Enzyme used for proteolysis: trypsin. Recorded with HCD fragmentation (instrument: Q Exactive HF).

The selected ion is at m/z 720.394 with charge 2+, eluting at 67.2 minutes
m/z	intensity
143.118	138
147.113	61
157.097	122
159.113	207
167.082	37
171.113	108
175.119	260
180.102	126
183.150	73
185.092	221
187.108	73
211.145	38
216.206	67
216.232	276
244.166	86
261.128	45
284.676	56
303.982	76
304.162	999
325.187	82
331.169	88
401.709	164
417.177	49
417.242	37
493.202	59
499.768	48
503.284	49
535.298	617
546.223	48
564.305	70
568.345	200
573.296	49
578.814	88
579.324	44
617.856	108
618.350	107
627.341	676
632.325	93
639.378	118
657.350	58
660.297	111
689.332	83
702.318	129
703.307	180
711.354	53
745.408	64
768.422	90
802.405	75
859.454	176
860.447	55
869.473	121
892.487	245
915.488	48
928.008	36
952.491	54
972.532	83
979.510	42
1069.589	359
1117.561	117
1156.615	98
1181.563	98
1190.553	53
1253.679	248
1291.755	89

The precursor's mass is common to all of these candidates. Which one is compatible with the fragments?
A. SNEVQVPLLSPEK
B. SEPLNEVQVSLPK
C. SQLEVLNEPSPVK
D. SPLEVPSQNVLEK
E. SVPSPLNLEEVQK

Result: E, SVPSPLNLEEVQK.

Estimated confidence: very strong
Fragment annotation:
147.113,y1
159.113,a2
187.108,b2
325.187,internal PLN
503.284,y4
535.298,y9 2+
578.814,y10 2+
627.341,y11 2+
632.325,y5
745.408,y6
859.454,y7
972.532,y8
1069.589,y9
1156.615,y10
1253.679,y11
Further peaks fit a co-eluting peptide: IM[+15.9949]NDQLM[+15.9949]FLER/2 at m/z 721.35, with y1 175.119, b2 261.128, y2 304.162, y3 417.242, y5 711.354, y7 952.491, y9 1181.563